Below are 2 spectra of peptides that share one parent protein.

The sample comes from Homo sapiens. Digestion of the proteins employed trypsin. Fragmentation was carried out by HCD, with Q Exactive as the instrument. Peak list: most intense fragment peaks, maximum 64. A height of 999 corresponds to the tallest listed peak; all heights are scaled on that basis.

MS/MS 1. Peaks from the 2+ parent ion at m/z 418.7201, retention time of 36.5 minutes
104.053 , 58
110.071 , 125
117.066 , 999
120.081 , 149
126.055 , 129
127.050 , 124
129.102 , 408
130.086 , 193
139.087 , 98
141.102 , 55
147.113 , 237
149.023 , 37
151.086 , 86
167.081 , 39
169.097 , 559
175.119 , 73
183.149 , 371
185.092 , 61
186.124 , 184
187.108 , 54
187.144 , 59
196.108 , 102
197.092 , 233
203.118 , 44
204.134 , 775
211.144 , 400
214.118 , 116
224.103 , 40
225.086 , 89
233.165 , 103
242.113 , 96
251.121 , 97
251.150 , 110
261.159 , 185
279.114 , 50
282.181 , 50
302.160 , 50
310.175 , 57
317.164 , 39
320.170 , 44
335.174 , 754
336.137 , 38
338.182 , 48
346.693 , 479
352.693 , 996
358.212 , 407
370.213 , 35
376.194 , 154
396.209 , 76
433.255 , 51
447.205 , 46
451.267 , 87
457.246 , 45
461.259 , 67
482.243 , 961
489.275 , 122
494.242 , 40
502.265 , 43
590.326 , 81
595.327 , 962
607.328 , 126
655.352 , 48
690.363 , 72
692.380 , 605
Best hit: (cam)-SPLFMGK [85%]
Ions assigned:
M immonium: 104.05
a1: 117.07
F immonium: 120.08
y1-H2O: 129.10
y1-NH3: 130.09
y1: 147.11
PL-CO internal: 183.15
y2-H2O: 186.12
y2-NH3: 187.11
y2: 204.13
PL internal: 211.14
a2: 214.12
b2-H2O: 224.10
LF-CO internal: 233.17
b2: 242.11
FM-CO internal: 251.12
LF internal: 261.16
FM internal: 279.11
y3-H2O: 317.16
y3: 335.17
FMG internal: 336.14
y6-NH3²⁺: 338.18
y6²⁺: 346.69
PLF internal: 358.21
y4: 482.24
b4: 502.27
y5: 595.33
y6: 692.38

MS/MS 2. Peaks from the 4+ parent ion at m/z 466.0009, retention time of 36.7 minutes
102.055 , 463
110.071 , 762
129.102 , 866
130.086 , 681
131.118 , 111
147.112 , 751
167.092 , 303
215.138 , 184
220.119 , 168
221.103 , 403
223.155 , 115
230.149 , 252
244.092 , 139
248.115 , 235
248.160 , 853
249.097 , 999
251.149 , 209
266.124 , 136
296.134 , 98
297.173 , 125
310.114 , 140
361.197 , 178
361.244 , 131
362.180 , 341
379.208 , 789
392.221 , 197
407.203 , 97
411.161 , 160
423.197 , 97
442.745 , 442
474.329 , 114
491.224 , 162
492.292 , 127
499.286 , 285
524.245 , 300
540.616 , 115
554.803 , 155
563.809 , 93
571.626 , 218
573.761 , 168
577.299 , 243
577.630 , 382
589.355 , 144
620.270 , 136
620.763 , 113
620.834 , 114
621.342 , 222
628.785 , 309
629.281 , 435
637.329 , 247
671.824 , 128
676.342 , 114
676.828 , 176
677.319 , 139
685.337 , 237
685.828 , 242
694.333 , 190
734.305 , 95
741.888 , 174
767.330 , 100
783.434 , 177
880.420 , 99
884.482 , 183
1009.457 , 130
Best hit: LQHLENELTH(cam)DIITK [90%]
Ions assigned:
E immonium: 102.06
H immonium: 110.07
y1-H2O: 129.10
y1-NH3: 130.09
y1: 147.11
LT internal: 215.14
HL-CO internal: 223.16
y2-H2O: 230.15
EN internal: 244.09
y2: 248.16
HL internal: 251.15
QH internal: 266.12
TH(cam) internal: 296.13
H(cam)D internal: 310.11
b3-H2O: 361.20
y3: 361.24
b3-NH3: 362.18
b3: 379.21
y6²⁺: 392.22
TH(cam)D internal: 411.16
H(cam)DI internal: 423.20
y7²⁺: 442.75
y4: 474.33
b4: 492.29
y8²⁺: 499.29
LTH(cam)D internal: 524.25
y13³⁺: 540.62
y9-H2O²⁺: 554.80
y9²⁺: 563.81
y5: 589.36
y10²⁺: 620.83
y11-H2O²⁺: 676.34
b11²⁺: 694.33
y12²⁺: 741.89
y6: 783.43
y7: 884.48

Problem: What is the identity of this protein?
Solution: Alpha-1-antitrypsin (SERPINA1, P01009).

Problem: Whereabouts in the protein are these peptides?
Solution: LQHLENELTHDIITK (284-298), SPLFMGK (405-411).

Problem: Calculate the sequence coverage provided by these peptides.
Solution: They cover 5% of the protein, 22 of its 418 residues.